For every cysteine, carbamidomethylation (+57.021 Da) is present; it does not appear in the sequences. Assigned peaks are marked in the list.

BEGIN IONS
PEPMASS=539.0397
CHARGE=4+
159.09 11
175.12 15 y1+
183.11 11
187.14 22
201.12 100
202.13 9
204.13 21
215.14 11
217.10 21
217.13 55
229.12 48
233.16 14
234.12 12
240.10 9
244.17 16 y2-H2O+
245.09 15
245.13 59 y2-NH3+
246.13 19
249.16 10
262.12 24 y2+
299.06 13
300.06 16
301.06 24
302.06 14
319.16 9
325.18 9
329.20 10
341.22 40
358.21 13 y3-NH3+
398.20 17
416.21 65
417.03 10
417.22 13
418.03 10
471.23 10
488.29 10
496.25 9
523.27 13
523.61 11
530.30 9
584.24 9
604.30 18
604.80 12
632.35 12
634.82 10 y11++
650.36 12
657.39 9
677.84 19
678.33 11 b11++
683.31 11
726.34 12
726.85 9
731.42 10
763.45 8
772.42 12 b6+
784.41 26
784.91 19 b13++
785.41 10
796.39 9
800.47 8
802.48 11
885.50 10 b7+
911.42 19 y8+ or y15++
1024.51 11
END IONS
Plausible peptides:
* PSFCLS(+79.97)LPLFLGRLPLSR (prob. 35%)
* PS(+79.97)FCLSLPLFLGRLPLSR (prob. 30%)
* none of these (prob. 35%)
Neutral mass: 2152.130 Da

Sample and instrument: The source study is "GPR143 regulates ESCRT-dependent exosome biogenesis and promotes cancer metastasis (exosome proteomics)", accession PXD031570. The sample was prepared from Homo sapiens. Recorded for this sample: strain: MCF7; material: exosomes. Measurements were performed with Q Exactive as the instrument. Fragment tolerance: 0.5 m/z.